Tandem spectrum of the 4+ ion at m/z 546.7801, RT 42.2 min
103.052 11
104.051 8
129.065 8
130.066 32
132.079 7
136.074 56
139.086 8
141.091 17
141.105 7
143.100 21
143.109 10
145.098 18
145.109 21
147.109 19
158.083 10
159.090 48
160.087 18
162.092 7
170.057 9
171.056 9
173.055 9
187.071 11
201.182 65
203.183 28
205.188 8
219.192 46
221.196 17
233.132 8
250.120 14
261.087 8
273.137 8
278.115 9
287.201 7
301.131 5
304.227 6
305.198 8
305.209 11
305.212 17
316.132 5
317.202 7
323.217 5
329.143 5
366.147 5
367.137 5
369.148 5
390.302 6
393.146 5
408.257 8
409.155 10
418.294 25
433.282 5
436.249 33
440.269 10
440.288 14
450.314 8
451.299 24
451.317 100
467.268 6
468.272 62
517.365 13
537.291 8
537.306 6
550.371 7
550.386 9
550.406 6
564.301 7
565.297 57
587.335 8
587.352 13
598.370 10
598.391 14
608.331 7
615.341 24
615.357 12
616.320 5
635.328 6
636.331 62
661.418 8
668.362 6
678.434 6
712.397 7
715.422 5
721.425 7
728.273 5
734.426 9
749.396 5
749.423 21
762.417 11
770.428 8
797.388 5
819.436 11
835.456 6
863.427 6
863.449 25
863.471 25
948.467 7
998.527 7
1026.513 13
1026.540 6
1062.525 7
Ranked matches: {"[iTRAQ8plex]-YFFGENWEEQVK[iTRAQ8plex]": "90%"}
Elemental formula: C89[13C]14H146N22[15N]2O28
Intensity explained: 27%
Order taken from the database: W7-E9
Peak labels: 451.317 y(1), 550.386 y(2), 678.434 y(3), 468.272 b(1), 615.341 b(2), 762.417 b(3), 819.436 b(4), 948.467 b(5), 1062.525 b(6), 661.418 y(3)-NH3, 440.288 a(1), 587.352 a(2), 734.426 a(3), 136.074 Imm-Y, 159.090 Imm-W, 305.212 intact tag

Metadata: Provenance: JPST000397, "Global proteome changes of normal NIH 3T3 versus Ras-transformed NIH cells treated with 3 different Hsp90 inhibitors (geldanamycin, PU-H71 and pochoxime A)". The analysed material came from Mus musculus. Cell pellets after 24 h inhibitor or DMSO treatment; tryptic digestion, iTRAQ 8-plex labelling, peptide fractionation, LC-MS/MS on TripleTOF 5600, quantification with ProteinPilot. Recorded for this sample: material: cultured fibroblast cells; time: 24 h treatment; medium: DMEM with 10% fetal bovine serum; mixed in run: normal NIH-3T3 and Ras-transformed NIH-3T3 cells treated with vehicle (DMSO), geldanamycin, PU-H71 or pochoxime A. Digestion protease: trypsin. The spectra were recorded on TripleTOF 5600.